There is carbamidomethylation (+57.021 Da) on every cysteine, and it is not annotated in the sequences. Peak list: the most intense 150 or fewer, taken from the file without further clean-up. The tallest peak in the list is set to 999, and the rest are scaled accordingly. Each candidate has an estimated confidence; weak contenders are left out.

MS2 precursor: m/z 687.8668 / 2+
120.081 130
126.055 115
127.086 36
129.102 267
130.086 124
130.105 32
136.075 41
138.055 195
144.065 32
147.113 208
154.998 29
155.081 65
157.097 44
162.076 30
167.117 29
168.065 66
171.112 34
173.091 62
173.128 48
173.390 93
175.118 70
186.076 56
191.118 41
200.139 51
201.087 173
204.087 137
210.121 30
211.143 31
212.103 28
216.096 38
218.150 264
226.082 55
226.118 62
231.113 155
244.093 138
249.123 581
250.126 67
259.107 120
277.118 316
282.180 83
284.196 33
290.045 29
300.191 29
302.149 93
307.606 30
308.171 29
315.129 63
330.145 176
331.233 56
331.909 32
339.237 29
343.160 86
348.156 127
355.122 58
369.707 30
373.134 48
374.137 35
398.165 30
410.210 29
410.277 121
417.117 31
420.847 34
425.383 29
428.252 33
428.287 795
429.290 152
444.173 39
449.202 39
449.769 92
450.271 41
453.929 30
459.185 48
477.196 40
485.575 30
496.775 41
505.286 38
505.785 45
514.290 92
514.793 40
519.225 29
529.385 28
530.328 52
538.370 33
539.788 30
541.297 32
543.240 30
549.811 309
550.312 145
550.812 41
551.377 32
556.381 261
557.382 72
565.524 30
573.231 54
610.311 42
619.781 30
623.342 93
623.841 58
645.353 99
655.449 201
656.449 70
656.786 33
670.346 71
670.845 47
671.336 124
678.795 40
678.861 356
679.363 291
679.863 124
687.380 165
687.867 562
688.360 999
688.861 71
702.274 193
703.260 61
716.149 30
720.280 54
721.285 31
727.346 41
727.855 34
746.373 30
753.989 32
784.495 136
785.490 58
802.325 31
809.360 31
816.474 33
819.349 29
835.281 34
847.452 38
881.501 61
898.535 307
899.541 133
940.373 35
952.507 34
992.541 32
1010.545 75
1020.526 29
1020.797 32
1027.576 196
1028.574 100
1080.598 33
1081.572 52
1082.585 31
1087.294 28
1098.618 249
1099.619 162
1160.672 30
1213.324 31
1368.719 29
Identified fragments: 147.113 (y1 +K) | 218.150 (y2 +A) | 331.233 (y3 +I) | 428.287 (y4 +P) | 556.381 (y5 +K) | 655.449 (y6 +V) | 784.495 (y7 +E) | 898.535 (y8 +N) | 449.769 (y8^2) | 1027.576 (y9 +E) | 514.290 (y9^2) | 1098.618 (y10 +A) | 549.811 (y10^2) | 623.342 (y11^2 +F) | 277.118 (b2 +EF) | 348.156 (b3 +A) | 477.196 (b4 +E) | 720.280 (b6 +NE) | 819.349 (b7 +V) | 129.102 (y1-18) | 130.086 (y1-17) | 200.139 (y2-18) | 410.277 (y4-18) | 881.501 (y8-17) | 1010.545 (y9-17) | 505.286 (y9-18^2) | 505.785 (y9-17^2) | 1080.598 (y10-18) | 541.297 (y10-17^2) | 259.107 (b2-18) | 330.145 (b3-18) | 459.185 (b4-18) | 573.231 (b5-18) | 702.274 (b6-18) | 703.260 (b6-17) | 802.325 (b7-17) | 249.123 (a2) | 449.202 (a4) | 678.861 (p-18^2) | 687.867 (p^2) | 173.091 (int AE-28) | 201.087 (int AE) | 211.143 (int PI) | 216.096 (int EN-28) | 226.082 (int EN-18) | 244.093 (int EN) | 282.180 (int PIA) | 315.129 (int AEN) | 339.237 (int KPI) | 343.160 (int NEV) | 355.122 (int ENE-18) | 373.134 (int ENE) | 444.173 (int AENE) | 120.081 (F immonium) | 130.105 (y1-18 M+1) | 250.126 (a2 M+1) | 429.290 (y4 M+1) | 450.271 (y8^2 M+1) | 514.793 (y9^2 M+1) | 550.312 (y10^2 M+1) | 550.812 (y10^2 M+2) | 557.382 (y5 M+1) | 623.841 (y11^2 M+1) | 656.449 (y6 M+1) | 679.363 (p-18^2 M+1) | 679.863 (p-18^2 M+2) | 721.285 (b6 M+1) | 899.541 (y8 M+1) | 1028.574 (y9 M+1) | 1099.619 (y10 M+1)
What it could be:
1) EFAENEVKPIAK | 0.99
Modified residues: none
Theoretical neutral mass: 1373.7191 Da
Mass error: -0.0 ppm
Cleavages seen: 11 of 11
Residues the ladder does not order: none

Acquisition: Sample conditions: organism: human gut microbiota; material: fecal microbes (stool). Peptides were produced with trypsin as the protease. Mass spectrometer Orbitrap Fusion, fragmentation HCD.